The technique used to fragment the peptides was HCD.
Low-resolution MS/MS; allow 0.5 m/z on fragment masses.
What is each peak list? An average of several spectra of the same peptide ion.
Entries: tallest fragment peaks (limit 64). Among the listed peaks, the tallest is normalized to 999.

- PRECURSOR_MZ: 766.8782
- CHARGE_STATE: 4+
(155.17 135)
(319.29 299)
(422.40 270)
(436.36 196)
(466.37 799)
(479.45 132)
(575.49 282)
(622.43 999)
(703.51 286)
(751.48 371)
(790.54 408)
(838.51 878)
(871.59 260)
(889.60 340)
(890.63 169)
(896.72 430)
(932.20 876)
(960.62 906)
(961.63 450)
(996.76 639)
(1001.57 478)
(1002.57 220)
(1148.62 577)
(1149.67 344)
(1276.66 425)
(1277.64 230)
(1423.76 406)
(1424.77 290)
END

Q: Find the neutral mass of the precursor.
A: Subtract 1.00728 from the m/z and multiply the result by 4: 3063.484 Da.

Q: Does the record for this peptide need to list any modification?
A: No.

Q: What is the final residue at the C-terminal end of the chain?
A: R, arginine.

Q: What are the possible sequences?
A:
1. AVAHQPVSVAIEASGSHFQFYSEGVFSGR (secure, 99%)

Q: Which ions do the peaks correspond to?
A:
y3	319.29
y4	466.37
y6	622.43
y7	751.48
y8	838.51
y9	1001.57
y10	1148.62
y11	1276.66
y12	1423.76
y16^2	896.72
y17^2	932.20
y18^2	996.76
b7	703.51
b8	790.54
b9	889.60
b10	960.62
b9-H2O	871.59
b9-H2O^2	436.36
a5	479.45
b9+i	890.63
b10+i	961.63
y9+i	1002.57
y10+i	1149.67
y11+i	1277.64
y12+i	1424.77

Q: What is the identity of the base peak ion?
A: That's y6 at m/z 622.43, in other words the last 6 residues (GVFSGR), charge 1+.